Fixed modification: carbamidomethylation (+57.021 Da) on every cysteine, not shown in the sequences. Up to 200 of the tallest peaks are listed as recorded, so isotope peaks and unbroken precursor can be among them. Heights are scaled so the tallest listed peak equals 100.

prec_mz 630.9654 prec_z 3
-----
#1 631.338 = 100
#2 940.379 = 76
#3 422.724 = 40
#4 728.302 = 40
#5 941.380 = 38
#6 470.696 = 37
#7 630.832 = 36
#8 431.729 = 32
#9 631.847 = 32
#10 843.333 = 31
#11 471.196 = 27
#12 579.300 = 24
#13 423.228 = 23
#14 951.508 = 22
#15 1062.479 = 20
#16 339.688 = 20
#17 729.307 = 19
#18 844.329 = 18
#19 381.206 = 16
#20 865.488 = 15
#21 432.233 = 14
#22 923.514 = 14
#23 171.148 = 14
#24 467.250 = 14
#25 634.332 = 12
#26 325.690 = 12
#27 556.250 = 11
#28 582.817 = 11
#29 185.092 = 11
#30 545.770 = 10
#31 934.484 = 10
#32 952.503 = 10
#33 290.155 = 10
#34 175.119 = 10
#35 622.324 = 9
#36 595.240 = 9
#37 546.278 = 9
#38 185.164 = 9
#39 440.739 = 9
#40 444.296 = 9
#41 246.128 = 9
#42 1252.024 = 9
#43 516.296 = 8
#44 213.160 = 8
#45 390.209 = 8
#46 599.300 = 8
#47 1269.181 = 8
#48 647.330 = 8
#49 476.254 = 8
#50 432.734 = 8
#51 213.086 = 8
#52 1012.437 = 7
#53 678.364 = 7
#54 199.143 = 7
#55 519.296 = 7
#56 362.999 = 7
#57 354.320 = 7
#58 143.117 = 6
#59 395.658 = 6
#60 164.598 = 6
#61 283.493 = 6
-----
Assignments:
175.12	y1 +R
556.25	y3 +YW(diox)
728.30	y5 +GD
843.33	y6 +D
940.38	y7 +P
470.70	y7(2+)
579.30	b5
290.16	b5(2+)
678.36	b6 +V
339.69	b6(2+)
390.21	b7(2+) +T
440.74	b8(2+) +T
951.51	b9 +A
476.25	b9(2+)
381.21	b7-H2O(2+)
431.73	b8-H2O(2+)
934.48	b9-NH3
467.25	b9-H2O(2+)
143.12	a2
185.09	int(PD-CO)
213.09	int(PD)
432.23	b8-H2O(2+) M+1
432.73	b8-H2O(2+) M+2
471.20	y7(2+) M+1
729.31	y5 M+1
844.33	y6 M+1
941.38	y7 M+1
952.50	b9 M+1
Possible peptides:
1) GIRHDVTTAPDGDYW(diox)R - 0.85
Molecular formula: C81H119N25O28; Calculated monoisotopic mass: 1889.8656 Da; Precursor mass error: +4.6 ppm; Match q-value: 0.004; From protein: Carboxypeptidase Z (Cpz, Q8R4V4); Species: Mus musculus; Neutral mass: 1889.874 Da; Residues whose order the peaks leave open: G1-D5, G12-D13, Y14-W15

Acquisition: The biological source of the sample is Mus musculus. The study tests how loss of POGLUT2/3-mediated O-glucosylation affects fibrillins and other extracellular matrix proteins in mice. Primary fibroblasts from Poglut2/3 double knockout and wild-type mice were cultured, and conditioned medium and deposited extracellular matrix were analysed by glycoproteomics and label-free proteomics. The peptides come from proteins digested with trypsin. Recorded with HCD fragmentation (instrument: Q Exactive).